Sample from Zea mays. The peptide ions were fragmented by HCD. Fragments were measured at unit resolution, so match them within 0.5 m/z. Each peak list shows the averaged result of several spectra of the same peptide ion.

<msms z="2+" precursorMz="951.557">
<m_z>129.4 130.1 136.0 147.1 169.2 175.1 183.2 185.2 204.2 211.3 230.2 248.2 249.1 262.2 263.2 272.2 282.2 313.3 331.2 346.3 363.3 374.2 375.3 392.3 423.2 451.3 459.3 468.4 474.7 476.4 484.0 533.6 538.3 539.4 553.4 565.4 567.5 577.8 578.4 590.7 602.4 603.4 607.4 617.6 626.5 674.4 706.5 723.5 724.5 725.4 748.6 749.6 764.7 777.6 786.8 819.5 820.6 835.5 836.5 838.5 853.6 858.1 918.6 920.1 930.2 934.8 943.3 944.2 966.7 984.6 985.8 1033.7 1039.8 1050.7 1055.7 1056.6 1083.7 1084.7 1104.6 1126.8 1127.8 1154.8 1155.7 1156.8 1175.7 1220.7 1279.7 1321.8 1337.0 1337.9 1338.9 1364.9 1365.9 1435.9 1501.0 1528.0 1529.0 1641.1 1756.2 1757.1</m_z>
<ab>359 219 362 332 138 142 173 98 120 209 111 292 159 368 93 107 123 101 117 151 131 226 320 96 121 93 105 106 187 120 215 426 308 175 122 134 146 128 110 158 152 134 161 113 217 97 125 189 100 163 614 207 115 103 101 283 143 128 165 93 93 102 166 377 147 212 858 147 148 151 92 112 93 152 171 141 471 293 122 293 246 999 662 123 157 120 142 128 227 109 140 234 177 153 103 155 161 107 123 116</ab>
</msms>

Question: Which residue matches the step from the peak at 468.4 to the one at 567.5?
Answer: It works out to 99.1, which fits valine (V) (residue mass 99.1).

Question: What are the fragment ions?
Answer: y1 +K (147.1), y2 +D (262.2), y3 +L (375.3), y4 +Y (538.3), y6 +PL (748.6), y7 +A (819.5), y8 +V (918.6), b4 (468.4), b5 +V (567.5), b9 (984.6), b10 +V (1083.7), b11 +A (1154.8), b13 +PL (1364.9), b14 +Y (1528.0), b15 +L (1641.1), b16 +D (1756.2), y1-NH3 (130.1), b4-NH3 (451.3), b9-H2O (966.7), a10 (1055.7), a11 (1126.8), b14²⁺ or b7-H2O (764.7), immonium Y (136.0), y6+i (749.6), y7+i (820.6), b9+i (985.8), b10+i (1084.7), b11+i (1155.7), b13+i (1365.9), b14+i (1529.0), b16+i (1757.1)

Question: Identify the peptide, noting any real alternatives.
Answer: RVLVVTNTTVAPLYLDK (near certain)